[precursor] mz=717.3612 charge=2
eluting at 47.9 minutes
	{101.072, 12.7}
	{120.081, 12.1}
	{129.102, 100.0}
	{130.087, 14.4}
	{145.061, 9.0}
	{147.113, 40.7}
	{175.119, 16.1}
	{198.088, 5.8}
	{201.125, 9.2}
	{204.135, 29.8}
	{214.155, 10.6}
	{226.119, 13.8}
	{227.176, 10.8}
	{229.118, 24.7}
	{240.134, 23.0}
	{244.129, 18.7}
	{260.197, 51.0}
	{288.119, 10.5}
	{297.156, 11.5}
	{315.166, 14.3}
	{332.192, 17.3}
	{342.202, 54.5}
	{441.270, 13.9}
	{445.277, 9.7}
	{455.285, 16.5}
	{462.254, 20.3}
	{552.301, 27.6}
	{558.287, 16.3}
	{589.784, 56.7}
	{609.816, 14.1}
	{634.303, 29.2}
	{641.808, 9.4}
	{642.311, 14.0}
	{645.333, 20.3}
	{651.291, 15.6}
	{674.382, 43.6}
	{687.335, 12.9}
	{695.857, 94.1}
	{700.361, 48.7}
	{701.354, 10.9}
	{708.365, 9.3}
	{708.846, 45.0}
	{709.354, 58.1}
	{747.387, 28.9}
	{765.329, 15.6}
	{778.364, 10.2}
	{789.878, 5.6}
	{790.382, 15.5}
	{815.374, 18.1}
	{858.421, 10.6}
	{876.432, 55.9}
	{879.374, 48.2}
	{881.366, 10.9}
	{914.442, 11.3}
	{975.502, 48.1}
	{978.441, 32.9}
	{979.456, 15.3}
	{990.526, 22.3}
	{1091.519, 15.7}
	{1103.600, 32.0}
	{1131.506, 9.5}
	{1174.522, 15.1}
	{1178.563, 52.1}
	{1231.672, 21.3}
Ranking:
1. [Carbamyl]-TADKVELGDSDLK | 99%
Share of listed intensity explained: 45% | Backbone bonds with an ion: 10 of 12 | Organism: Homo sapiens | Residues the ladder does not order: G8-D9, S10-D11
What each peak is: 129.102 (y1-18) | 130.087 (y1-17) | 145.061 (b1) | 147.113 (y1) | 198.088 (b2-18) | 260.197 (y2) | 315.166 (internal ADK) | 342.202 (internal VEL) | 462.254 (y4) | 552.301 (y10^2+) | 558.287 (b5) | 609.816 (y11^2+) | 634.303 (y6) | 645.333 (y12^2+) | 687.335 (b6) | 708.846 (prec-17^2+) | 709.354 (prec-17^2+ M+1) | 747.387 (y7) | 858.421 (y8-18) | 876.432 (y8) | 975.502 (y9) | 1103.600 (y10) | 1174.522 (b11)

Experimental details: Sample source (organism): Homo sapiens. Sample conditions: strain: U2OS; treatment: hydroxyurea; time: 24 h; extract: His10-SUMO-2 conjugate purification (denaturing). Digestion of the proteins employed trypsin. Fragmentation method: HCD.